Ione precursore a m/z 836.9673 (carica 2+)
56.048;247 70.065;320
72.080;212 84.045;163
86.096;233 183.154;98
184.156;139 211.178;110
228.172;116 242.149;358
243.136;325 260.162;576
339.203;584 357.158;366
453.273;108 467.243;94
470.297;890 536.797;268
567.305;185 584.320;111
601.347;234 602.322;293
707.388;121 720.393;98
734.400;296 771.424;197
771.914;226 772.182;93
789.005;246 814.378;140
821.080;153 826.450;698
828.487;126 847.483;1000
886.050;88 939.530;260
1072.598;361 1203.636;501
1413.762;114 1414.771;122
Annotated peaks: 260.162 [y2 +QL]; 470.297 [y4 +PL]; 601.347 [y5 +M]; 826.450 [y7 +PQ]; 939.530 [y8 +L]; 467.243 [b3 +YRF]; 734.400 [b6 +PAV]; 847.483 [b7 +L]; 1072.598 [b9 +PQ]; 536.797 [b9++]; 1203.636 [b10 +M]; 602.322 [b10++]; 1413.762 [b12 +PL]; 707.388 [b12++]; 771.424 [b13++ +Q]; 242.149 [y2-H2O]; 243.136 [y2-NH3]; 453.273 [y4-NH3]; 584.320 [y5-NH3]; 339.203 [internal LPQ]; 357.158 [internal PQM]; 70.065 [immonium P]; 72.080 [immonium V]; 84.045 [immonium Q-NH3]; 86.096 [immonium L/I]; 1414.771 [b12 isotope]
First choice: YRFPAVLPQMPLQL [firm, 99%]
PTMs: none
Chemical formula: C80H125N19O18S
Calculated mass: 1671.9171 Da
Error: +1.8 ppm
Intensity explained: 81%
Order not shown by the fragments: Y1-F3, P4-V6, P8-Q9, P11-L12

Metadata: Enzyme used for proteolysis: trypsin. The method of fragmentation was CID.